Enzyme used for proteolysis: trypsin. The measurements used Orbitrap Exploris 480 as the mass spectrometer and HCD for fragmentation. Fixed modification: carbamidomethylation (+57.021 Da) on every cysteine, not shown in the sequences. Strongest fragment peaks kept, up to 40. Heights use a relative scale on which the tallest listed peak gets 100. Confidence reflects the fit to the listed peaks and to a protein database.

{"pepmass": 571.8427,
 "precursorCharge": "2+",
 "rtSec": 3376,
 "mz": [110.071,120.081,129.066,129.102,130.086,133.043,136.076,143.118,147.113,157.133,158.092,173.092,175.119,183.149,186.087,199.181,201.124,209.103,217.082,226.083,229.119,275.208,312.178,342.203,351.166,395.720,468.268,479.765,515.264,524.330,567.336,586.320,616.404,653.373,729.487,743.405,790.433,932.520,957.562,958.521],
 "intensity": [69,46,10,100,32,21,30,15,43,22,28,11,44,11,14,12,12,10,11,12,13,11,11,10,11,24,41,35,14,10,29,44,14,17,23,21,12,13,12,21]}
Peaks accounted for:
m/z 147.113: y1+ +K
m/z 275.208: y2+ +K
m/z 616.404: y5+ +DII
m/z 729.487: y6+ +I
m/z 129.102: y1-H2O+
m/z 130.086: y1-NH3+
m/z 226.083: b2-H2O+
Interpretation: ENGIIDIIKK
Confidence: probable
Molecular formula: C51H91N13O16; Monoisotopic mass: 1141.6707 Da; Observed mass: 1141.671 Da; Order not fixed by the main ion series: E1-I4, D6-I8